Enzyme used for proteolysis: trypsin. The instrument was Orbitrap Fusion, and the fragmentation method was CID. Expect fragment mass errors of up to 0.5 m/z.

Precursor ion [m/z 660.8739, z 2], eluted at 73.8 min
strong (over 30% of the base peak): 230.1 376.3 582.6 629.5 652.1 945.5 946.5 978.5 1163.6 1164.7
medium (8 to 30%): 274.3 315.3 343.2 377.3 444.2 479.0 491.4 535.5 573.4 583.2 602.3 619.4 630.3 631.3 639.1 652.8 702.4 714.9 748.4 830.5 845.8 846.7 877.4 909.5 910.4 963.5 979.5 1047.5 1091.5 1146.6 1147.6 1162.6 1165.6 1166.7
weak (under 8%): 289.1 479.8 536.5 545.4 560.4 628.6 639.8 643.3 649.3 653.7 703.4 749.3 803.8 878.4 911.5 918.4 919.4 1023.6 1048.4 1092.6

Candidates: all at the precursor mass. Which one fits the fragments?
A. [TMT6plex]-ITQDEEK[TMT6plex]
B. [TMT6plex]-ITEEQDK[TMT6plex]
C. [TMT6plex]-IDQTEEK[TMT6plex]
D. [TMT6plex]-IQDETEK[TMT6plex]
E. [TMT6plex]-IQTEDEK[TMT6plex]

B
Matches (b and y ions) = 7 for A, 12 for B, 4 for C, 5 for D and 5 for E.

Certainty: secure, 99%
Ions assigned: 376.3: y1 | 491.4: y2 | 619.4: y3 | 748.4: y4 | 877.4: y5 | 978.5: y6 | 343.2: b1 | 444.2: b2 | 573.4: b3 | 702.4: b4 | 830.5: b5 | 945.5: b6 | 602.3: y3-NH3 | 315.3: a1 | 545.4: a3 | 652.1: p-H2O++ | 377.3: y1 13C | 703.4: b4 13C | 749.3: y4 13C | 878.4: y5 13C | 946.5: b6 13C | 979.5: y6 13C